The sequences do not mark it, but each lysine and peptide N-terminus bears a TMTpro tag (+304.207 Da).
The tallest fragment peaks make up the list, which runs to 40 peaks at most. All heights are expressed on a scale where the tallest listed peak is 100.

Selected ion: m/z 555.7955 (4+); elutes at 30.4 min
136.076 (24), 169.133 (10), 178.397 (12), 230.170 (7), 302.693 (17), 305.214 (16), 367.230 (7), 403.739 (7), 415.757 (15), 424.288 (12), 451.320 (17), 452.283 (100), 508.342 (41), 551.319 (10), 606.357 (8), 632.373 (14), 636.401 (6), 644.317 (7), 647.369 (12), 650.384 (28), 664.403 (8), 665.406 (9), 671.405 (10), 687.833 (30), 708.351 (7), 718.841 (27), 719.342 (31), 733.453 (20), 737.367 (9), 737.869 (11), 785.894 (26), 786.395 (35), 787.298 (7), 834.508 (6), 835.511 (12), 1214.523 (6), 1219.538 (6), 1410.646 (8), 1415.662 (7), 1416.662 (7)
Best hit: FPTPVSHNDDLYGK, carrying a sodium ion in place of a proton (+21.982 Da) at an undetermined site
How sure: 0.90
Assigned peaks:
452.28	b1
508.34	y2
786.40	y11++ iso1
719.34	b10++ iso1
687.83	y9++
650.38	b3
718.84	b10++
785.89	y11++
136.08	imm. Y
451.32	y1
305.21	tag ion
632.37	b3-H2O
424.29	a1
737.87	y10++ iso1
671.41	y3
737.37	y10++
644.32	y8++

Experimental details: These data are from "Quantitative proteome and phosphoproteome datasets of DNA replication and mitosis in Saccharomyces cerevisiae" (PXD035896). Sample species: Saccharomyces cerevisiae. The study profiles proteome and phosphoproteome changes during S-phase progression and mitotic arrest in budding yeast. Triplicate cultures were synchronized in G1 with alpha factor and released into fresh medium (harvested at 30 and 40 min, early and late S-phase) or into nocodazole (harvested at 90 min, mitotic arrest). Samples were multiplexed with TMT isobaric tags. Experimental condition: strain: W303; material: cells; genotype: wild type; medium: YEPD (yeast extract, peptone, glucose); method: TMT isobaric labelling. Protease used: trypsin. MS/MS fragmentation: HCD.